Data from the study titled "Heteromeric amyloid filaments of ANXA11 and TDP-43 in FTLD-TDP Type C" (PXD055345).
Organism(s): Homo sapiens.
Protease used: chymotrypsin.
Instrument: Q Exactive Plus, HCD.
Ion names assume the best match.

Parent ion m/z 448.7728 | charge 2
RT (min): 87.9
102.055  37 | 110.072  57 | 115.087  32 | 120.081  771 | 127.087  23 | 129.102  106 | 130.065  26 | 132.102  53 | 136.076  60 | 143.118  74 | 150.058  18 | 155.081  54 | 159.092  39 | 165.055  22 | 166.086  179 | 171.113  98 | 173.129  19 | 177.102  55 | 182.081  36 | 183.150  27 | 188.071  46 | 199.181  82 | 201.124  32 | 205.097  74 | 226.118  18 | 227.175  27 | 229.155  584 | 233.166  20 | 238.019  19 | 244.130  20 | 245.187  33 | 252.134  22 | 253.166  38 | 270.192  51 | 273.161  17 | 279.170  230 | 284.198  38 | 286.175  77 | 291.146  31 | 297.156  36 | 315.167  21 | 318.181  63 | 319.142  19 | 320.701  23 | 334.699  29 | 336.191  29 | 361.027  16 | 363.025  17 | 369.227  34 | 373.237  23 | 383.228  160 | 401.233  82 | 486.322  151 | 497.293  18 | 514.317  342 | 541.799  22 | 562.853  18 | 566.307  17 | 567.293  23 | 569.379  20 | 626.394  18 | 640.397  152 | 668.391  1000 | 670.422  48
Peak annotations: internal PG-CO 127.087; y1 132.102; internal PG 155.081; y2 229.155; internal PGP 252.134; b2-NH3 253.166; b2 270.192; y3 286.175; b6(2+) 334.699; a3 373.237; y4 383.228; b3 401.233; a4 486.322; b4-NH3 497.293; b4 514.317; a6 640.397; b6 668.391
First choice: LRMLPGPL
Assignment confidence: very high
Elemental formula: C41H73N11O9S; Mass error: -0.3 ppm; Bonds covered: 6 of 7; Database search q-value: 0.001; Species: Homo sapiens; Order taken from the database: L1-R2